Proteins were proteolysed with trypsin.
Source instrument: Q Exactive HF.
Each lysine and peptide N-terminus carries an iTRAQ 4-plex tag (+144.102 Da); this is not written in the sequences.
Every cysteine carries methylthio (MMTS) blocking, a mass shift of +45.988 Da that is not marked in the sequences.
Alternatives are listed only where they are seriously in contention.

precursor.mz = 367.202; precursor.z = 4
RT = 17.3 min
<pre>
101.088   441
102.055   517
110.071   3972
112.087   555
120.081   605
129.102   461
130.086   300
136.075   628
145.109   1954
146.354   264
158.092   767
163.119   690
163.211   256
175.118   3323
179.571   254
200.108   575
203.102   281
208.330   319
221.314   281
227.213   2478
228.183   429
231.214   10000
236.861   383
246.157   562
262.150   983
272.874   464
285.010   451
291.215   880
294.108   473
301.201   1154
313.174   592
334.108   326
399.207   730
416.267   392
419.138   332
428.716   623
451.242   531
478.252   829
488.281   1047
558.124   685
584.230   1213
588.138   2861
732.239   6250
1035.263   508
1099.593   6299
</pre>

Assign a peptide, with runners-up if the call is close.
TIEHLTEVHSR - 0.98

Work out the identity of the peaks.
* 102.055 = Imm-E
* 110.071 = Imm-H
* 112.087 = Imm-R-NH3
* 145.109 = intact tag
* 158.092 = y1-NH3
* 175.118 = y1
* 200.108 = y3^2
* 246.157 = b1
* 262.150 = y2
* 313.174 = b4^2
* 399.207 = y3
* 488.281 = b3

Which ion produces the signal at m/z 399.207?
At m/z 399.207 the ion is y3, which denotes the last 3 residues (HSR), charge 1+.